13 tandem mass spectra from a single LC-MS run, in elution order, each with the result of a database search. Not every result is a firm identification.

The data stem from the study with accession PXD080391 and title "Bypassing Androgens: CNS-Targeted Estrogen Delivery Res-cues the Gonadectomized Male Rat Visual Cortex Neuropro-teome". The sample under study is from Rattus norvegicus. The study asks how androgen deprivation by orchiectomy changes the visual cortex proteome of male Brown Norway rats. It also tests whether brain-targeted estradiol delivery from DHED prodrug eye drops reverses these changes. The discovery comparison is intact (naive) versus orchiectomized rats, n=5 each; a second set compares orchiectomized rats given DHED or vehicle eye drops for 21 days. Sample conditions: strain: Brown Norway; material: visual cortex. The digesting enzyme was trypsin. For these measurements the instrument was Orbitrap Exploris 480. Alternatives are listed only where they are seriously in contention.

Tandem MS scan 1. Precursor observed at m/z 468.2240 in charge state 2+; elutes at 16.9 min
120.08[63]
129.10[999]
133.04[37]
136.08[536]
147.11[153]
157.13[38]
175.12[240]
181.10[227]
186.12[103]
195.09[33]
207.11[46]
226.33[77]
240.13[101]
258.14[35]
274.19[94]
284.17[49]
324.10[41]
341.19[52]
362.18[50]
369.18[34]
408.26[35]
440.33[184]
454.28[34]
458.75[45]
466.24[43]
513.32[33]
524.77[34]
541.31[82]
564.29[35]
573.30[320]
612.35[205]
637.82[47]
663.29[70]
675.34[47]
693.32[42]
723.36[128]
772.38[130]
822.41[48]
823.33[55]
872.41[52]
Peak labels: y1 = 147.11 | y2 = 284.17 | y3 = 341.19 | y4 = 454.28 | y5 = 541.31 | y6 = 612.35 | y7 = 772.38 | b2 = 324.10 | y1-H2O = 129.10 | internal SLG-H2O = 240.13 | internal SLG = 258.14 | immonium C(cam) = 133.04 | immonium Y = 136.08
Rank 1: YC(cam)ASLGHK
Confidence: very high, 99%

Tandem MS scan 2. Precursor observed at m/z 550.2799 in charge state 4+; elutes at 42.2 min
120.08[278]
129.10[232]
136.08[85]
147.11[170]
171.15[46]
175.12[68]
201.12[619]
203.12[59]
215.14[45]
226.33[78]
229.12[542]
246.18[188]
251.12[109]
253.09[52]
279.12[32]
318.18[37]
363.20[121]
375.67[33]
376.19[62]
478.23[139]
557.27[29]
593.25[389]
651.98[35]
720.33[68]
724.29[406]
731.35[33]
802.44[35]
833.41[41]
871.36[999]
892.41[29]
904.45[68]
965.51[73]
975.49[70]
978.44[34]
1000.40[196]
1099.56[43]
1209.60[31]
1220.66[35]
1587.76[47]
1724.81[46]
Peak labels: y1 = 147.11 | y2 = 246.18 | y7 = 802.44 | y8 = 965.51 | y11 = 1220.66 | b2 = 229.12 | b9 = 978.44 | y1-H2O = 129.10 | a2 = 201.12 | immonium F = 120.08 | immonium Y = 136.08
Rank 1: IDHSGFSPHAAIYSTRPDVK
Confidence: high, 90%
Likely co-fragmented peptide: VEFMDDTSR (2+), giving y1 = 175.12 | y3 = 363.20 | b3 = 376.19 | y4 = 478.23 | y5 = 593.25 | y6 = 724.29 | y7 = 871.36 | y8 = 1000.40

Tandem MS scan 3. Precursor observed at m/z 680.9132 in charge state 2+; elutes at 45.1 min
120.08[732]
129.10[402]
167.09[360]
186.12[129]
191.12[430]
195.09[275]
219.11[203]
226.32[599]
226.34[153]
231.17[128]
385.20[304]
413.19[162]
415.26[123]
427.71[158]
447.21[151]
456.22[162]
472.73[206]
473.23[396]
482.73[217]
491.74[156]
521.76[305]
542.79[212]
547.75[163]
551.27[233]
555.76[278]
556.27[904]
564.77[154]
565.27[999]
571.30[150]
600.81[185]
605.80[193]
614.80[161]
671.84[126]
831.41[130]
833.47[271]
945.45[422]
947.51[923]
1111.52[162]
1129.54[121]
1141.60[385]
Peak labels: y1-H2O = 129.10 | immonium F = 120.08
Rank 1: IGKIEGFEVLKK
Confidence: low, 60%

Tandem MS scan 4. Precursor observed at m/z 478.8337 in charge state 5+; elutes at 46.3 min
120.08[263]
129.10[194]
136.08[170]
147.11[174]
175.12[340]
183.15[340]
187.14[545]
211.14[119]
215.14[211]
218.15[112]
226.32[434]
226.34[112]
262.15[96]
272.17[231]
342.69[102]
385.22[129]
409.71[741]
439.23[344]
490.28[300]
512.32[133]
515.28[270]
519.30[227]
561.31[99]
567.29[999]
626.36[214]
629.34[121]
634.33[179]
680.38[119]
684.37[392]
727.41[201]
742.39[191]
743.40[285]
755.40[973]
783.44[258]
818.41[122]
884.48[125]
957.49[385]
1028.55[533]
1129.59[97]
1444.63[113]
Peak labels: y1 = 175.12 | y13 = 1444.63 | b3 = 385.22 | b5 = 629.34 | immonium F = 120.08
Rank 1: RLDMLVFAHDHVGHGQSEGER
Confidence: high, 90%
Likely co-fragmented peptide: IGRIEDVTPIPSDSTRR (4+), giving y4 = 519.30 | y5 = 634.33 | b6 = 684.37 | b7 = 783.44 | y7 = 818.41 | b8 = 884.48 | y9 = 1028.55 | y10 = 1129.59

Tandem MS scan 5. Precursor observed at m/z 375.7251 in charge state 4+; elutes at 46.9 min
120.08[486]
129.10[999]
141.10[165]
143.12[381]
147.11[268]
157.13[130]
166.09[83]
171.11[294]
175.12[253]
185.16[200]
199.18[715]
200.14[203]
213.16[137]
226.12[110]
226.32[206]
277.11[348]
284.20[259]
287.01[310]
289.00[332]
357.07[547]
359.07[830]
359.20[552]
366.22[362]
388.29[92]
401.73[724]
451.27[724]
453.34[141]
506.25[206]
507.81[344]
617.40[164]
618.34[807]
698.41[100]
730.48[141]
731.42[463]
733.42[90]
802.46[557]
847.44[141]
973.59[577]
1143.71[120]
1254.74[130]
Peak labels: y1 = 147.11 | y3 = 388.29 | y5 = 617.40 | y6 = 730.48 | y10 = 1143.71 | y1-H2O = 129.10 | y11-H2O = 1254.74 | a2 = 200.14
Rank 1: NIEGIDKLTQLKK
Confidence: high, 90%
Likely co-fragmented peptide: LIVALMKPSR (3+), giving y1 = 175.12 | y3 = 359.20 | y5 = 618.34 | y6 = 731.42 | y7 = 802.46

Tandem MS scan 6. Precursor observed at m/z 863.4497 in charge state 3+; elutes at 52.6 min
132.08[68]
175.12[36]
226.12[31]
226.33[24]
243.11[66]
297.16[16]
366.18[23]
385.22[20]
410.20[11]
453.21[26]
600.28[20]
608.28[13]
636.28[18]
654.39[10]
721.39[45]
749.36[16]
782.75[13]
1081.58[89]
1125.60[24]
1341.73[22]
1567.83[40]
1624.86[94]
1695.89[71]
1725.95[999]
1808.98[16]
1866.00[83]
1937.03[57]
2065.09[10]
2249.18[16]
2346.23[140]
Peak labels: y1 = 175.12 | y6 = 654.39 | y16 = 1567.83 | y17 = 1624.86 | y18 = 1695.89 | y19 = 1808.98 | y20 = 1866.00 | y21 = 1937.03 | y22 = 2065.09 | y23++ = 1081.58 | y24 = 2249.18 | y25 = 2346.23 | y25+++ = 782.75 | b2 = 243.11 | internal AGP = 226.12 | internal PQA = 297.16 | internal QPSP = 410.20
Rank 1: NQPSPQAGLAGPGPSGYGAARPTIPAR
Confidence: high, 90%

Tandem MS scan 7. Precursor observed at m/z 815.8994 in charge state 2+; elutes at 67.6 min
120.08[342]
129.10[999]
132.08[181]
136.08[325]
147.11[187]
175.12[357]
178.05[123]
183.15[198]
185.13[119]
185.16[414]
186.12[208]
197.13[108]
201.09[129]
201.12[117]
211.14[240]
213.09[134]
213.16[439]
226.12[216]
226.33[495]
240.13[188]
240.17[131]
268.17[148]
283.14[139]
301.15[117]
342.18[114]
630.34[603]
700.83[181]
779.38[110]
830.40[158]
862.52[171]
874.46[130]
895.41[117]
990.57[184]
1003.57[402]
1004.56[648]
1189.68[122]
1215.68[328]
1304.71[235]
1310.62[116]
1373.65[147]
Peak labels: y1 = 175.12 | y5 = 630.34 | y7 = 874.46 | y12 = 1373.65 | b3-H2O = 240.13 | a2 = 129.10 | internal MLP = 342.18 | immonium F = 120.08
Rank 1: GVTPDSAEMLPPNFR
Confidence: high, 90%

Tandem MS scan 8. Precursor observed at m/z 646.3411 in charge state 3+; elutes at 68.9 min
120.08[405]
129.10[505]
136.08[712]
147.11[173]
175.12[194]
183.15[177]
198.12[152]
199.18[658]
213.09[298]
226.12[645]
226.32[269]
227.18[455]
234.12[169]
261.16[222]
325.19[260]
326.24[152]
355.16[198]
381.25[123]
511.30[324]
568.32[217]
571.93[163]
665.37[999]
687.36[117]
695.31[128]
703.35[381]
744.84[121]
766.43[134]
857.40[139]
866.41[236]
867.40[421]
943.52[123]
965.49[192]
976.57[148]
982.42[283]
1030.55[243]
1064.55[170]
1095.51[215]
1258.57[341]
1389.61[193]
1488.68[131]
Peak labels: y1 = 175.12 | y5 = 511.30 | y6 = 568.32 | y7 = 665.37 | b4 = 381.25
Rank 1: APLVPDIPAADPDPGPAAPR
Confidence: high, 90%

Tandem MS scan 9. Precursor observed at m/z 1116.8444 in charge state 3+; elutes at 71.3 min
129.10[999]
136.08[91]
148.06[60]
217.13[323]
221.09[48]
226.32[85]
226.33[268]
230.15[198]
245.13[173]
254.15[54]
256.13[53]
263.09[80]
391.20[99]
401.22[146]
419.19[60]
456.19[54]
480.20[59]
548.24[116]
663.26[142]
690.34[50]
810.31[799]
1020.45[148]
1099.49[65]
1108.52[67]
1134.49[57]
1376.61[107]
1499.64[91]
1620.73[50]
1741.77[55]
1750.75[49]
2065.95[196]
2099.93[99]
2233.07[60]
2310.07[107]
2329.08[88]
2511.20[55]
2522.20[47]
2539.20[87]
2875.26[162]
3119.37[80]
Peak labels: y1 = 148.06 | y2 = 263.09 | y7 = 810.31 | y9 = 1020.45 | y10 = 1134.49 | y13 = 1499.64 | y15 = 1750.75 | y25 = 2875.26 | y27 = 3119.37 | b2 = 230.15 | b20 = 2329.08 | b22 = 2539.20 | b19-NH3++ = 1099.49 | b22-NH3 = 2522.20 | a22 = 2511.20 | internal PF-CO = 217.13 | internal GY = 221.09 | internal PF = 245.13 | internal PTG = 256.13 | internal PTGY = 419.19 | internal PWGD = 456.19 | internal NPHM = 480.20 | internal PTGYE = 548.24 | internal PTGYED = 663.26 | internal PHMNPL = 690.34 | immonium Y = 136.08
Rank 1: TKPFPWGDGNHTLFHNPHMNPLPTGYEDE
Confidence: high, 90%

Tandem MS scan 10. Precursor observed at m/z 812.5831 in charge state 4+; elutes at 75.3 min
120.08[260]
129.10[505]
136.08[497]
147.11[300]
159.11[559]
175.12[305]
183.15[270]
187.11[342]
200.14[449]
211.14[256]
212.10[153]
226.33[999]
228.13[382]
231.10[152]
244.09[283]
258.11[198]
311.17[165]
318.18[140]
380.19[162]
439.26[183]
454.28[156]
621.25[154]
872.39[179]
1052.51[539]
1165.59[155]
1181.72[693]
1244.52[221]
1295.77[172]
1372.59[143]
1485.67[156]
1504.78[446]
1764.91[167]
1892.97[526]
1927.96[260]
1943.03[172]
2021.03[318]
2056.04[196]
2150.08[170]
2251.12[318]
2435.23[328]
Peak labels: y1 = 147.11 | y3++ = 159.11 | y4 = 454.28 | y8 = 872.39 | y11 = 1244.52 | y12 = 1372.59 | y13 = 1485.67 | b2 = 258.11 | b5 = 621.25 | y1-H2O = 129.10 | internal AGD = 244.09 | immonium F = 120.08 | immonium Y = 136.08
Rank 1: QEFDTMEDQAGDYTMLQDQEGDMDHGLK
Confidence: high, 90%

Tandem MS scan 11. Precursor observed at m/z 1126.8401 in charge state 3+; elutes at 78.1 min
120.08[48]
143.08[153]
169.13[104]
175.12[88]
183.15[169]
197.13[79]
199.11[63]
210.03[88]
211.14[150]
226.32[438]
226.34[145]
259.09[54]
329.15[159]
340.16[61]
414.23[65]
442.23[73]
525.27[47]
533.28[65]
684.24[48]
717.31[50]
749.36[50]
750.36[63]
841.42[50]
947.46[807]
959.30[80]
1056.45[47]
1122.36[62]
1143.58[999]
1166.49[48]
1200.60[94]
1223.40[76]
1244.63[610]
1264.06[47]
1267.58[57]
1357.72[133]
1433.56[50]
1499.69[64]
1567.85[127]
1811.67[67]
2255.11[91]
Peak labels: y1 = 175.12 | y4 = 533.28 | y6 = 749.36 | y8 = 947.46 | y10 = 1143.58 | y11 = 1244.63 | y12 = 1357.72 | y14 = 1567.85 | b2 = 143.08 | b4 = 329.15 | b5 = 442.23 | b16 = 1811.67 | b6-CH4SO = 525.27 | a5 = 414.23 | internal PV-CO = 169.13 | internal PL-CO = 183.15 | internal PV = 197.13 | internal TP = 199.11 | internal PL = 211.14 | immonium F = 120.08
Rank 1: AAADLM(ox)TYC(cam)DAHAC(cam)EDPLITPVPTSENPFR
Confidence: high, 90%

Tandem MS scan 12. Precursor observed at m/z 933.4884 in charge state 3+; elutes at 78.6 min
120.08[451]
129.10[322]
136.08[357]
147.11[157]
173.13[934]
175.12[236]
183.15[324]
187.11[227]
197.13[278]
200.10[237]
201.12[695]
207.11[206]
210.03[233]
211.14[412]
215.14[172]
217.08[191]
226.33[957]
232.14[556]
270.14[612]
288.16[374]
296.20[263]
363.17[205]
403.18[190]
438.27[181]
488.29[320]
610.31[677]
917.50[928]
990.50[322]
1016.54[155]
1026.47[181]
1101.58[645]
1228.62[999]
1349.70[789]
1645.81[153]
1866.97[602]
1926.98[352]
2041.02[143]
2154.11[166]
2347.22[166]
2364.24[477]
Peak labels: y1 = 175.12 | y2 = 232.14 | y6 = 610.31 | y9 = 917.50 | y11 = 1101.58 | y16 = 1645.81 | y19 = 1926.98 | y20 = 2041.02 | y21 = 2154.11 | y23 = 2364.24 | b2 = 201.12 | b3 = 288.16 | y23-NH3 = 2347.22 | b3-H2O = 270.14 | a2 = 173.13 | internal PI-CO = 183.15 | internal PI = 211.14 | internal PILN = 438.27 | immonium F = 120.08
Rank 1: SLSFPILNPALSQSNQPSPPLPGSHGR
Confidence: high, 90%

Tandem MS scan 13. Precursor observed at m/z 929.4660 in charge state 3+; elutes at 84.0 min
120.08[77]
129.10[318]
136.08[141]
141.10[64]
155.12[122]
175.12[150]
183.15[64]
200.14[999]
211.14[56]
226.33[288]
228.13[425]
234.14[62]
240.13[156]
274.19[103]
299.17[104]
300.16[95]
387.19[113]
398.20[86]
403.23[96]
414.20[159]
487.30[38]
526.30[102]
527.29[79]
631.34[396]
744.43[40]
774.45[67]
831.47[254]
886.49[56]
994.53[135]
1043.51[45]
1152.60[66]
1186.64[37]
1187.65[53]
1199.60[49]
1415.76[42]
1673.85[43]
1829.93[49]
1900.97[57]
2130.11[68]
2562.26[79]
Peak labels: y2 = 234.14 | y6 = 631.34 | y7 = 744.43 | y11 = 1186.64 | b2 = 228.13 | b3 = 299.17 | b4 = 414.20 | a2 = 200.14 | internal IP-CO = 183.15 | internal IP = 211.14 | internal IAD = 300.16 | internal PTAQ = 398.20 | internal PTAQK = 526.30 | y11 iso1 = 1187.65
Rank 1: NIADLMTQAGVEELDAENKIPTAQKS
Confidence: high, 90%